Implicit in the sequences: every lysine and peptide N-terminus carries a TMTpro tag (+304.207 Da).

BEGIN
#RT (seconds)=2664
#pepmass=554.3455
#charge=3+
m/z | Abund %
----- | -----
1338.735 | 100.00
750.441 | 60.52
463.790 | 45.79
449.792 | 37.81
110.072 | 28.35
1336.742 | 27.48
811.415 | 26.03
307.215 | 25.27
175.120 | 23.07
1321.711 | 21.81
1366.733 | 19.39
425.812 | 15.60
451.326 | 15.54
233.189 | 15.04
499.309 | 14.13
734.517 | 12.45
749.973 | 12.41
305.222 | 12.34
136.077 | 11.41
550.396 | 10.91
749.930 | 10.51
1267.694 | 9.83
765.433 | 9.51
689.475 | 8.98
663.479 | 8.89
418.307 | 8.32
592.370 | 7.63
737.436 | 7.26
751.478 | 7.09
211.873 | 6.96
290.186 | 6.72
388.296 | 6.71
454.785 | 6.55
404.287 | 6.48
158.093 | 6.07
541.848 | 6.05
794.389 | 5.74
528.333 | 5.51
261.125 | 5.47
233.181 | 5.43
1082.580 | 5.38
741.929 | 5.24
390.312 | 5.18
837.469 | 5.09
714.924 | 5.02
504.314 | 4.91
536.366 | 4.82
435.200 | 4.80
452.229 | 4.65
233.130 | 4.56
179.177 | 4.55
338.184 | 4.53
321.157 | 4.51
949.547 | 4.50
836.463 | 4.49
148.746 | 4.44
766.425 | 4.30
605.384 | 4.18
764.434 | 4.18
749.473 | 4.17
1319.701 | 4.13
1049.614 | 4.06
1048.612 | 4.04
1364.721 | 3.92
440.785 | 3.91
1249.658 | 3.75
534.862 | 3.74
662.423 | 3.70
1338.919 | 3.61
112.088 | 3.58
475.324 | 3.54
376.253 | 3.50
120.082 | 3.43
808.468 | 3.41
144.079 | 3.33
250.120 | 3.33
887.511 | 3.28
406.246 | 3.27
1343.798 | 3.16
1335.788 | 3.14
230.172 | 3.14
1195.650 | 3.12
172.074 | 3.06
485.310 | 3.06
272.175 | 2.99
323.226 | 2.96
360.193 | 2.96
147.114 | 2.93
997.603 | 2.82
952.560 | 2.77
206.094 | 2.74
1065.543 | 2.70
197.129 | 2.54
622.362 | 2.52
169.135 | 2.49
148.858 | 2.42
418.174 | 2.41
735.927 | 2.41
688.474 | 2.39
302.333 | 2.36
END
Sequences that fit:
1. LKPYVNYR - 0.90
Modifications: only the fixed ones | Chemical formula: C66[13C]14H127N15[15N]4O18 | Monoisotopic mass: 1659.9958 Da | Error: +11.4 ppm | Intensity explained: 14% | Bonds covered: 5 of 7 | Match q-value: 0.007 | From protein: Large ribosomal subunit protein mL41 (Mrpl41, Q9CQN7) | Location: 68-75
Matched peaks:
175.120,y1
338.184,y2
452.229,y3
811.415,y6
622.362,y7++
418.307,b1
425.812,b2++
662.423,b6++
158.093,y1-NH3
321.157,y2-NH3
435.200,y3-NH3
794.389,y6-NH3
390.312,a1
112.088,R-NH3 immonium
136.077,Y immonium

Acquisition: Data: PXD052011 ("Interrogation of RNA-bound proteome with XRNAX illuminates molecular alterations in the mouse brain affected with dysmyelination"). The sample is from Mus musculus. Conditions of this sample: material: whole brain. Proteolysis: trypsin. Mass spectrometer: Q Exactive HF-X. Fragmentation method: HCD.